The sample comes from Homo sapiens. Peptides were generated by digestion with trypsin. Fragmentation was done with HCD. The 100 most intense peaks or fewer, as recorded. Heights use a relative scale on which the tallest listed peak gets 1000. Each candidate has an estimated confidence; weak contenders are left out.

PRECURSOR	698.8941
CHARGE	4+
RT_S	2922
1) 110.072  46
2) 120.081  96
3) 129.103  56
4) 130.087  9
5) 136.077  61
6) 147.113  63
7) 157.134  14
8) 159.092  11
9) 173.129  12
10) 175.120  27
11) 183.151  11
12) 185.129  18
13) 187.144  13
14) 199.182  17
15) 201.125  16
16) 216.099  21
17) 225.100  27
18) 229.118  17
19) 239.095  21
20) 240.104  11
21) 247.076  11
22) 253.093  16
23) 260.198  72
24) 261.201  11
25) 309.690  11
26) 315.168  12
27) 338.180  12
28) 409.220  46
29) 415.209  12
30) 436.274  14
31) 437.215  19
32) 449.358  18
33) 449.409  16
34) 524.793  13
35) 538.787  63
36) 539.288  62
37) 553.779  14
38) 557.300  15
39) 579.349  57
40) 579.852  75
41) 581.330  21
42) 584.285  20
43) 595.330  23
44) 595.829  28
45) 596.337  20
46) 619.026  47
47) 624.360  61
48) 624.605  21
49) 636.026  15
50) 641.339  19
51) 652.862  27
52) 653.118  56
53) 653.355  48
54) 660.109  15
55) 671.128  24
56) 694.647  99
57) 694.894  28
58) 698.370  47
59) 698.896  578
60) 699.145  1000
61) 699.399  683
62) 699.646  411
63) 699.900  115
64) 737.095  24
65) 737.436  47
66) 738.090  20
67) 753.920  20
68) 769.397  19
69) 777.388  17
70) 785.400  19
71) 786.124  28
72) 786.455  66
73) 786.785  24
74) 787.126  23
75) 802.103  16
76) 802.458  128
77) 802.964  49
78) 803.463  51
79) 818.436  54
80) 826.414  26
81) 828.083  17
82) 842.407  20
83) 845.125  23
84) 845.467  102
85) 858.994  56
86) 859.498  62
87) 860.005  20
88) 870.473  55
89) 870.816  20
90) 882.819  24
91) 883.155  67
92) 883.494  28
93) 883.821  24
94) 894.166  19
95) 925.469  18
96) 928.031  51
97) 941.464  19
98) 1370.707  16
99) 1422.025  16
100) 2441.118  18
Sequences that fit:
- LADHFGGKLHLGFIEIREKLEELK (prob. 90%)
PTMs: none; Formula: C129H206N34O35; Monoisotopic mass: 2791.5385 Da; Precursor mass error: +3.2 ppm; Intensity explained: 77%; Bond coverage: 11 of 23
Annotated peaks:
m/z 147.113: y1
m/z 260.198: y2
m/z 579.349: y9++
m/z 802.458: y13++
m/z 858.994: y14++
m/z 737.095: y19+++
m/z 786.124: y20+++
m/z 652.862: y22++++
m/z 185.129: b2
m/z 437.215: b4
m/z 584.285: b5
m/z 826.414: b8
m/z 538.787: b10++
m/z 595.330: b11++
m/z 753.920: b14++
m/z 818.436: b15++
m/z 802.103: b21+++
m/z 845.125: b22+++
m/z 882.819: b23+++
m/z 129.103: y1-H2O
m/z 130.087: y1-NH3
m/z 157.134: a2
m/z 409.220: a4
m/z 694.647: prec-NH3++++
m/z 698.896: prec++++
m/z 110.072: Imm-H
m/z 120.081: Imm-F
m/z 261.201: y2 M+1
m/z 539.288: b10++ M+1
m/z 579.852: y9++ M+1
m/z 595.829: b11++ M+1
m/z 653.118: y22++++ M+1
m/z 694.894: prec-NH3++++ M+1
m/z 699.145: prec++++ M+1
m/z 699.399: prec++++ M+2
m/z 699.646: prec++++ M+3
m/z 737.436: y19+++ M+1
m/z 786.455: y20+++ M+1
m/z 786.785: y20+++ M+2
m/z 787.126: y20+++ M+3
m/z 802.964: y13++ M+1
m/z 803.463: y13++ M+2
m/z 859.498: y14++ M+1
m/z 860.005: y14++ M+2
m/z 883.155: b23+++ M+1
m/z 883.494: b23+++ M+2
m/z 883.821: b23+++ M+3